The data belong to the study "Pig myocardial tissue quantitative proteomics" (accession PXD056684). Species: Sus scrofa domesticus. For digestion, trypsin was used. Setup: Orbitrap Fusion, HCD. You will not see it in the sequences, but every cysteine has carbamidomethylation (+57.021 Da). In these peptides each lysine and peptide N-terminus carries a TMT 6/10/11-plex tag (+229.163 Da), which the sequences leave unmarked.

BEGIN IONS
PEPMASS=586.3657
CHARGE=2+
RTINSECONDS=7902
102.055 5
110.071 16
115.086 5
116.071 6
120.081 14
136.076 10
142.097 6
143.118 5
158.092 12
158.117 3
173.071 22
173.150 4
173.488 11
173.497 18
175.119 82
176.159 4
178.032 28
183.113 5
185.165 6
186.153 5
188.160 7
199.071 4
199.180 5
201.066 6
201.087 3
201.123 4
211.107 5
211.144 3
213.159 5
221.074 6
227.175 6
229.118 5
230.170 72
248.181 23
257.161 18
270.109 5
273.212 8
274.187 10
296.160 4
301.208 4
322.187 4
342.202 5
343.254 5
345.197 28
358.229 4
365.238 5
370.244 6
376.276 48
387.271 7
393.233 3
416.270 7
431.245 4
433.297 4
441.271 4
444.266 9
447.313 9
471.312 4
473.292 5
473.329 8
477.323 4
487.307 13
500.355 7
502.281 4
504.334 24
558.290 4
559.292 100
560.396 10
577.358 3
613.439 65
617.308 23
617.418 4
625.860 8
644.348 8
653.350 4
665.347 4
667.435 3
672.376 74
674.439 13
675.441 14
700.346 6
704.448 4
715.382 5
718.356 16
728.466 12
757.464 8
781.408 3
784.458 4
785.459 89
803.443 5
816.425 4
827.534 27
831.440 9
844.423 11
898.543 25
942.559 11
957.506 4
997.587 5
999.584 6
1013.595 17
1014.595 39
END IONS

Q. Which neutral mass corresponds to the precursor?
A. 1170.717 Da, where the mass equals 2 times (m/z − 1.00728).

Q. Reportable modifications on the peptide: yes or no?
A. No, none to report.

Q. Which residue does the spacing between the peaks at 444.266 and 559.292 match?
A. Subtraction gives 115.026, which matches the residue mass of aspartate (D) (115.027).

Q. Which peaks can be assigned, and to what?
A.
mz,ion
175.119,y1 +R
274.187,y2 +V
387.271,y3 +I
500.355,y4 +L
613.439,y5 +I
728.466,y6 +D
827.534,y7 +V
345.197,b1 +D
444.266,b2 +V
559.292,b3 +D
672.376,b4 +I
785.459,b5 +L
898.543,b6 +I
158.092,y1-NH3
257.161,y2-NH3
370.244,y3-NH3
416.270,a2
757.464,a5
577.358,p-H2O^2+
185.165,IV-CO internal
199.180,IL-CO internal
201.123,DI-CO internal
213.159,IV internal
227.175,IL internal
229.118,DI internal
342.202,DIL internal
441.271,VDIL internal
230.170,whole tag

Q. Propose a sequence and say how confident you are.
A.
1) DVDILIVR (0.99)

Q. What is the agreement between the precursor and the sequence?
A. Error -0.6 ppm vs. calculated m/z 586.3660.

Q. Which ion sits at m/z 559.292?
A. The peak at m/z 559.292 comes from b3, that is, the first 3 residues (DVD), charge 1+.

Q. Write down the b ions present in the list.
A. b1, b2, b3, b4, b5 and b6.